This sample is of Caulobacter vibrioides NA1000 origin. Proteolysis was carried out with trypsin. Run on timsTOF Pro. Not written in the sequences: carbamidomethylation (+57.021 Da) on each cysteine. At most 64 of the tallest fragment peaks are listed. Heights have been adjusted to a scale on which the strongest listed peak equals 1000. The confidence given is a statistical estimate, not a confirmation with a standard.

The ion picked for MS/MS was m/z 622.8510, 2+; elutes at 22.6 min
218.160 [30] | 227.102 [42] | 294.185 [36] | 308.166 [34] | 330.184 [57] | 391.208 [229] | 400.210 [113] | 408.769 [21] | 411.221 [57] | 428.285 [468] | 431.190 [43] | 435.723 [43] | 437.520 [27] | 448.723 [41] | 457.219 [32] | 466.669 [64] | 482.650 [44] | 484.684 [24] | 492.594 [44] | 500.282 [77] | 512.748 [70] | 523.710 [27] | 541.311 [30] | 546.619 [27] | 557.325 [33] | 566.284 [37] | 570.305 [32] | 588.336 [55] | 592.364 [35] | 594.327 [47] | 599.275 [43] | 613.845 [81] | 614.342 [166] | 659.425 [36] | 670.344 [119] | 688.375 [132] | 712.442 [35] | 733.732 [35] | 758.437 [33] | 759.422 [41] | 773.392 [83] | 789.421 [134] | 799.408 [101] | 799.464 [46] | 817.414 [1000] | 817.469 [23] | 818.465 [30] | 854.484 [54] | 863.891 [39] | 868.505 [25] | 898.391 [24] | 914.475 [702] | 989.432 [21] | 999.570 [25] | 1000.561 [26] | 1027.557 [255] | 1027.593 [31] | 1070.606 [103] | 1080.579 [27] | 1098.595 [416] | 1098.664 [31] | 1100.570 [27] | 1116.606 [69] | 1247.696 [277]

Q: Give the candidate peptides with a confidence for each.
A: FSRPVTEPLAK
Reliability: confident, 99%

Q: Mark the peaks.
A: 428.285 y4+ | 557.325 y5+ | 854.484 y8+ | 391.208 b3+ | 688.375 b6+ | 817.414 b7+ | 914.475 b8+ | 1027.557 b9+ | 1098.595 b10+ | 570.305 b5-NH3+ | 799.408 b7-H2O+ | 400.210 b7-H2O++ | 1080.579 b10-H2O+ | 789.421 a7+ | 613.845 prec-H2O++ | 614.342 prec-NH3++ | 227.102 int(EP) | 411.221 int(EPLA)

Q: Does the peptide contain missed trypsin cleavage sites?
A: No site was missed.

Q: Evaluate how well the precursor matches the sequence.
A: The calculated m/z comes out at 622.8535, for an error of -4.0 ppm.

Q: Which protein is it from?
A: Ubiquinone/menaquinone biosynthesis C-methyltransferase UbiE (ubiE, B8GVY5), residues 172 to 182.

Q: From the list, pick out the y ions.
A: y4, y5 and y8.